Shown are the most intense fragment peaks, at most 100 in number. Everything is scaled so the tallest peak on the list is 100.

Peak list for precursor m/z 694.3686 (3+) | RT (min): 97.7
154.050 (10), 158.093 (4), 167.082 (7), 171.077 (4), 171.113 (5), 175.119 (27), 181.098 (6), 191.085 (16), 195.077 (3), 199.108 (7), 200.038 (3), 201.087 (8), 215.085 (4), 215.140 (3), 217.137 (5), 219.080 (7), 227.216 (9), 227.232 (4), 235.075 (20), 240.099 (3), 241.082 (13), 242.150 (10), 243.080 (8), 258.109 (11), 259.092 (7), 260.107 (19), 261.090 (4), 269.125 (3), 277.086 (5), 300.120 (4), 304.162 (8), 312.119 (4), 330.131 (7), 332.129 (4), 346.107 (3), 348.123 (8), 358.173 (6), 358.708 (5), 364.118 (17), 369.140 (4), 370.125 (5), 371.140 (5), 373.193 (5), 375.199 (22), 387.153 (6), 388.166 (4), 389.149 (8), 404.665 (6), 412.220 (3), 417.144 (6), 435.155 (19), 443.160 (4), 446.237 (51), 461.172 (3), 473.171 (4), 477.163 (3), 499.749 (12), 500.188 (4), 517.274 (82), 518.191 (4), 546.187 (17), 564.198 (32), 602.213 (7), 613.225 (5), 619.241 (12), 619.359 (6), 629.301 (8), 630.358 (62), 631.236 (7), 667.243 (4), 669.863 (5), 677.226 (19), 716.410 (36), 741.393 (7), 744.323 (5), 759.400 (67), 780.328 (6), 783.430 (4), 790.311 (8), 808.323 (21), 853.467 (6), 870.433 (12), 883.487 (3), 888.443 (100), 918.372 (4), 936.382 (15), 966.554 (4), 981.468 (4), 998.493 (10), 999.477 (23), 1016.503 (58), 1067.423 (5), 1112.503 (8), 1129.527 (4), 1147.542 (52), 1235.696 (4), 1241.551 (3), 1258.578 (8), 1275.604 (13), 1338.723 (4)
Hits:
#1 SMPTVNLSGLDLHPPVTFR, 0.90
Modified residues: none; Calculated monoisotopic mass: 2080.0775 Da; Share of listed intensity explained: 10%; From protein: Nucleoplasmin (npm2b, B2CQD3); Stretches of unproven order: S1-M2, T4-V5, N6-L7, S8-D11, P15-F18
Labelled peaks: 175.119 y1+, 619.359 y5+, 716.410 y6+, 358.708 y6++, 853.467 y7+, 966.554 y8+, 1338.723 y12+, 669.863 y12++, 783.430 y14++, 883.487 y16++, 219.080 b2+, 158.093 y1-NH3+, 191.085 a2+
Looks chimeric with: SM[+15.9949]EAEMIQMQEELAAAER (3+, m/z 694.98): 235.075 b2+, 304.162 y2+, 364.118 b3+, 375.199 y3+, 435.155 b4+, 446.237 y4+, 517.274 y5+, 564.198 b5+, 630.358 y6+, 759.400 y7+, 808.323 b7+, 888.443 y8+, 936.382 b8+, 1016.503 y9+, 1067.423 b9+, 1147.542 y10+, 1275.604 y11+

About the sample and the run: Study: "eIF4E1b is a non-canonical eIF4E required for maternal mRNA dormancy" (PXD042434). Species: Danio rerio. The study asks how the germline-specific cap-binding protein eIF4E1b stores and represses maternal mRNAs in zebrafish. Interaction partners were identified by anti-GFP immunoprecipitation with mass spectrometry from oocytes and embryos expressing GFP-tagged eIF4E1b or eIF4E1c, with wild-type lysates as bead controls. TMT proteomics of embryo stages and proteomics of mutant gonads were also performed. The protease here was trypsin. The peptide ions were fragmented by HCD.